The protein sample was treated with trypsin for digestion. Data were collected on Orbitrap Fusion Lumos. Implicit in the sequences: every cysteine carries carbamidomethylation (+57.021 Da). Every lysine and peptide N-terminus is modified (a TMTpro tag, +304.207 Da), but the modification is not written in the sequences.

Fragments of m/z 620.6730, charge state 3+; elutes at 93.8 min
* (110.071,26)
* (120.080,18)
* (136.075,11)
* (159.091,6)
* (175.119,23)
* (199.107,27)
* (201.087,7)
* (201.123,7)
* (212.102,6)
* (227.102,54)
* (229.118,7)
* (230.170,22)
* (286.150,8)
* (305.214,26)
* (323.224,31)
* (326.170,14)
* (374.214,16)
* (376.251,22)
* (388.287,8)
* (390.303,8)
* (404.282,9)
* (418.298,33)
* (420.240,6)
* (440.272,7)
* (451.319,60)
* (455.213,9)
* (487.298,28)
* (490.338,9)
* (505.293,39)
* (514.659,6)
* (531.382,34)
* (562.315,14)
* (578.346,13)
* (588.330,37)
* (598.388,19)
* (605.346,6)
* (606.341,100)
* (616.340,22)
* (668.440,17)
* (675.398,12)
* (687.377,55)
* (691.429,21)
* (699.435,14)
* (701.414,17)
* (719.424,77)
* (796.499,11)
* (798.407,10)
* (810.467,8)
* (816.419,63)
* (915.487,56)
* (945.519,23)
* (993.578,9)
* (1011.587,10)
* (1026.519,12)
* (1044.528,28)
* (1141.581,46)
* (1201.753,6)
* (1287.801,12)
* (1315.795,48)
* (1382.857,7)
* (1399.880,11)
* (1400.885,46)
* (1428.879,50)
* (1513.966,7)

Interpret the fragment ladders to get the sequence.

Precursor record: m/z 620.6730 | charge 3+ | neutral mass 1858.997 Da.

y ions read from the C-terminal end; the starting point is water plus a proton (19.018):
y1 175.119: +156.101 = R
y3 374.214: +199.095 = a gap that fits A + Q (order open)
y4 487.298: +113.084 = L/I
y5 616.340: +129.042 = E
y6 687.377: +71.037 = A
y7 816.419: +129.042 = E
y8 915.487: +99.068 = V
y9 1044.528: +129.041 = E
y10 1141.581: +97.053 = P
Last y -> MH+ (whole peptide): 718.42 = an unread stretch

b-ion ladder, read starting at the N-terminus, from a single proton (1.007):
b1 376.251: +375.244 = A with the terminal +304.21
b2 505.293: +129.042 = E
b3 606.341: +101.048 = T
b4 719.424: +113.083 = L/I
b6 945.519: +226.095 = a gap that fits E + P (order open)

These steps get as far as AETLPEVEAEL(199.095 Da)R, leaving the gaps open. Mass does not tell L from I, so L stands for either.

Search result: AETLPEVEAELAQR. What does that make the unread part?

199.095 = AQ (calculated 199.096)
Calculated mass 1858.996 Da; observed 1858.997 Da.

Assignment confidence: 0.99
Matched peaks: y1 (175.119), internal PE-CO (199.107), internal EA (201.087), internal EV-CO (201.123), internal PE (227.102), internal EV (229.118), y2-NH3 (286.150), cleaved tag (305.214), internal PEV (326.170), y3 (374.214), b1 (376.251), internal PEVE (455.213), y4 (487.298), b2 (505.293), a3 (578.346), b3-H2O (588.330), b3 (606.341), y5 (616.340), y6 (687.377), a4 (691.429), b4-H2O (701.414), b4 (719.424), y7-H2O (798.407), y7 (816.419), y8 (915.487), b6 (945.519), y9-H2O (1026.519), y9 (1044.528), y10 (1141.581)